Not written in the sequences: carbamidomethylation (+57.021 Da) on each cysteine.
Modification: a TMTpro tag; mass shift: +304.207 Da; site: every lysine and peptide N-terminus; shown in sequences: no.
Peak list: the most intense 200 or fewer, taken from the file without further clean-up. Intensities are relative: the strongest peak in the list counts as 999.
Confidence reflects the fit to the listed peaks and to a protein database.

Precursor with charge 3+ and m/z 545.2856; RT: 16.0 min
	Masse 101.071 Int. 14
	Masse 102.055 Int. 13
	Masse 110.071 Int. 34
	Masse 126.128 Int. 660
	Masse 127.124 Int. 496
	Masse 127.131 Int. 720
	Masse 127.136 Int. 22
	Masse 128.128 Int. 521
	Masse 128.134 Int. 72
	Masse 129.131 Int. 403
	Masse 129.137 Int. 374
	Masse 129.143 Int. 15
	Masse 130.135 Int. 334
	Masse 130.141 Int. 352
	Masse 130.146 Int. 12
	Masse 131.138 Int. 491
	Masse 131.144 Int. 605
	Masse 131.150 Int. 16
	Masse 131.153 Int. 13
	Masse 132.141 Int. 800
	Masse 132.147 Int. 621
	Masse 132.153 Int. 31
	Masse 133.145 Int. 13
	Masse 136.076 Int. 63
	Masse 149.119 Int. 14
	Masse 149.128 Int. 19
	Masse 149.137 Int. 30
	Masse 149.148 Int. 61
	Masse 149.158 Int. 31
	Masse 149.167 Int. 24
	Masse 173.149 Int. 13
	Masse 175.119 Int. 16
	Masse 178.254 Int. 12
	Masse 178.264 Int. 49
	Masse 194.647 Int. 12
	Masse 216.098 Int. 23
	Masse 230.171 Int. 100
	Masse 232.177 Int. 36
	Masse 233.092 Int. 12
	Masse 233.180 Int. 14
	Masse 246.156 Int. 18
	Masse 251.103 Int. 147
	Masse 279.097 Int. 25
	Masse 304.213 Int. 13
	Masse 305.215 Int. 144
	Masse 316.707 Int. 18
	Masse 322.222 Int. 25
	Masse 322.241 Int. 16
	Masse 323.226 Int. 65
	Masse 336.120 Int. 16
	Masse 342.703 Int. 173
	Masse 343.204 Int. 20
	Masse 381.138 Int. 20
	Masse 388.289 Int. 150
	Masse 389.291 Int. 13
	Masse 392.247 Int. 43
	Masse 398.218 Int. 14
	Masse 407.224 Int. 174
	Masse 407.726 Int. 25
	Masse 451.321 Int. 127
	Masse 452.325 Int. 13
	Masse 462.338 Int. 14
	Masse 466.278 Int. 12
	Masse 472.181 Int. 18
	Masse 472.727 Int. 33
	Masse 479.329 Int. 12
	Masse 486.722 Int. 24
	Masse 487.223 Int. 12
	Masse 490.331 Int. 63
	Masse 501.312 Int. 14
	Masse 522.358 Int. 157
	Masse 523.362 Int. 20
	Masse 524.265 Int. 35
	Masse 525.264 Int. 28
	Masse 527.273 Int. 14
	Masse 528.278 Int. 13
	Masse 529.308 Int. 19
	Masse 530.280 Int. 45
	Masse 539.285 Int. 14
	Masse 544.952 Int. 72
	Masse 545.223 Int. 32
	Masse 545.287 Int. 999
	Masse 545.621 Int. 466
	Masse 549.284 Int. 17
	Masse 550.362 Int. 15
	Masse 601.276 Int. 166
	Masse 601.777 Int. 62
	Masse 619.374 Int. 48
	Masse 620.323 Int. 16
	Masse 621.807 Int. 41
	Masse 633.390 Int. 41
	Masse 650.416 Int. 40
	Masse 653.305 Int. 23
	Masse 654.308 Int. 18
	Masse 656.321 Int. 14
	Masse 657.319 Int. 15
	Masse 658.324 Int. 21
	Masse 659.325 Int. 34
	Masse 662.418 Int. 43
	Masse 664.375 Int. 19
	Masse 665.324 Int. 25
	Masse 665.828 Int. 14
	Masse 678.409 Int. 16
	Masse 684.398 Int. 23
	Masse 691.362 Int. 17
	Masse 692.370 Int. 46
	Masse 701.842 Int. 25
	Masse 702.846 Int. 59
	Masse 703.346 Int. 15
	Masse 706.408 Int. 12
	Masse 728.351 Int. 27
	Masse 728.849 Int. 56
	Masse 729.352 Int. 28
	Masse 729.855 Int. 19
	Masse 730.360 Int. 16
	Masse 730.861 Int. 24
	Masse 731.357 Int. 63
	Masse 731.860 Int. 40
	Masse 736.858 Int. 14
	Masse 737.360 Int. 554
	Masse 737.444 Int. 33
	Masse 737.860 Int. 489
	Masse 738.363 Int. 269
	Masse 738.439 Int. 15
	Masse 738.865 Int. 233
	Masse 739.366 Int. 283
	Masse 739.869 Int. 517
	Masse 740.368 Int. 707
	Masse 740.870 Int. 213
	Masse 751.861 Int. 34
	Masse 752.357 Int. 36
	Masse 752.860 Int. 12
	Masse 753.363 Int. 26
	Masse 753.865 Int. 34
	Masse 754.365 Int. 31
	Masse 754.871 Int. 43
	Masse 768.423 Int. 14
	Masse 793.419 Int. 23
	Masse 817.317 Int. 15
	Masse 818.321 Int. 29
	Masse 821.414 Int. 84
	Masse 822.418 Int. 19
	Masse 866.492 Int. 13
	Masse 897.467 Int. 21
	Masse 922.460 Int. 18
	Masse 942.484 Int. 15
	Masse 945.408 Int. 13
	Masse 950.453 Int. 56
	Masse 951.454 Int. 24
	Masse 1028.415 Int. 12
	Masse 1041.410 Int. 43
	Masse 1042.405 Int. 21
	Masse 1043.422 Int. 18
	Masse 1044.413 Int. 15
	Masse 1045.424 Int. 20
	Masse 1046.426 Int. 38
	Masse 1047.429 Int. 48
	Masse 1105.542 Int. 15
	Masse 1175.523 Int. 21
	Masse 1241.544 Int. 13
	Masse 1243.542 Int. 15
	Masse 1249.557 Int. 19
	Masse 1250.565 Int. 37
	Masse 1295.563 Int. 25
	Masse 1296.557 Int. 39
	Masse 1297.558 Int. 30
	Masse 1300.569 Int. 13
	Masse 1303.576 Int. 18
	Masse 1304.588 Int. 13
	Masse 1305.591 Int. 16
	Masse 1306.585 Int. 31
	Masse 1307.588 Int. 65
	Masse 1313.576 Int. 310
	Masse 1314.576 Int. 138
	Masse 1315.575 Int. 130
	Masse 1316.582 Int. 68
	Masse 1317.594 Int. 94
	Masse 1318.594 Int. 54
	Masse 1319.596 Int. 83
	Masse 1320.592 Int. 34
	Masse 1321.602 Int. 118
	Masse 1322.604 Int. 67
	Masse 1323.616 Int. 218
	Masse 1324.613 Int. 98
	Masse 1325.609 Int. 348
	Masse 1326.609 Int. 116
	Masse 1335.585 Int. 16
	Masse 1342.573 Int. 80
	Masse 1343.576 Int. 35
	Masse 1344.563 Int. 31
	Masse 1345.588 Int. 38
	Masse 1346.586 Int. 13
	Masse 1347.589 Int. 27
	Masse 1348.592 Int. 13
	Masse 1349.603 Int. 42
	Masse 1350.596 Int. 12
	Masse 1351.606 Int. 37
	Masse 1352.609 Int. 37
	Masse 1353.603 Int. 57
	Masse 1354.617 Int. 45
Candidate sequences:
* SHYEEGPGK, carrying a sodium ion in place of a proton (+21.982 Da) at an undetermined site (tentative, 40%)
Fragment ions: 545.287 [parent+++], 132.141 [tag reporter], 127.131 [tag reporter], 126.128 [tag reporter], 132.147 [tag reporter], 131.144 [tag reporter], 128.128 [tag reporter], 127.124 [tag reporter], 131.138 [tag reporter], 545.621 [parent+++ M+1], 129.131 [tag reporter], 129.137 [tag reporter], 130.141 [tag reporter], 130.135 [tag reporter], 407.224 [y5++], 305.215 [cleaved tag], 451.321 [y1], 821.414 [b4], 128.134 [tag reporter], 490.331 [y2-H2O], 136.076 [immonium Y], 692.370 [b3], 662.418 [y4], 392.247 [b1], 621.807 [y8++], 110.071 [immonium H], 132.153 [tag reporter], 407.726 [y5++ M+1], 486.722 [b5++], 793.419 [a4], 127.136 [tag reporter], 822.418 [b4 M+1], 664.375 [a3], 529.308 [b2], 131.150 [tag reporter], 942.484 [y6], 129.143 [tag reporter], 1105.542 [y7], 539.285 [parent-H2O+++], 501.312 [a2], 398.218 [y5-H2O++], 133.145 [tag reporter], 102.055 [immonium E], 452.325 [y1 M+1], 130.146 [tag reporter], 487.223 [b5++ M+1]

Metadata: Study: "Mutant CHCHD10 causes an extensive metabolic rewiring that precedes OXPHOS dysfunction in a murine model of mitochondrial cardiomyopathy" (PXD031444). This one is from Mus musculus. Protein digestion was performed with trypsin. Fragmentation was carried out by HCD, with Orbitrap Fusion Lumos as the instrument.